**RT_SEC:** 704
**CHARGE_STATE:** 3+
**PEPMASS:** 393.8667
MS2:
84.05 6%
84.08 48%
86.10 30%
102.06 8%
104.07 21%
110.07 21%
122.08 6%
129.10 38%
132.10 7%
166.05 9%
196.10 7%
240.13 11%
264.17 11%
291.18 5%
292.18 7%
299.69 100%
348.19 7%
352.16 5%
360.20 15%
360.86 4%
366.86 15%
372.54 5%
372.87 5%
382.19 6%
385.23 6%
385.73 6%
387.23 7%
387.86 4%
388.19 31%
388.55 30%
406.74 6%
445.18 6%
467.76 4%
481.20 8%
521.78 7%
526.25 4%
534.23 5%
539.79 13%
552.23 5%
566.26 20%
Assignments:
y1+ +M(ox)	166.05
y4+ +EEK	552.23
y8++	526.25
y4-H2O+	534.23
b2-H2O+	240.13
precursor-CH4SO+++	372.54
precursor-H2O+++	387.86
precursor-NH3+++	388.19
immonium E-H2O	84.05
immonium K-NH3	84.08
immonium L/I	86.10
immonium E	102.06
precursor-CH4SO+++ isotope	372.87
Best hit: KEKELEEKM(ox), 90%
Modified residues: oxidation on M9
Bonds covered: 3 of 8
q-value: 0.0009
Protein: Structural maintenance of chromosomes protein 6 (SMC6, Q96SB8)
Species: Homo sapiens
Neutral mass: 1178.578 Da

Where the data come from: Taxon: Homo sapiens. HLA class I peptides immunopurified from 1x10^9 cells with W6/32 antibody, eluted with 1% TFA, 5 kDa filtered; Reprosil C18-Aqua capillary column, 180 min 7-40% acetonitrile gradient, Q Exactive Plus data-dependent MS/MS. Recorded for this sample: strain: HMy2.C1R transfected with HLA-B*40:02; material: B lymphoblastoid cells; extract: HLA class I-bound peptides (W6/32 immunoaffinity, acid elution). Protease: none. Spectra were acquired by HCD fragmentation.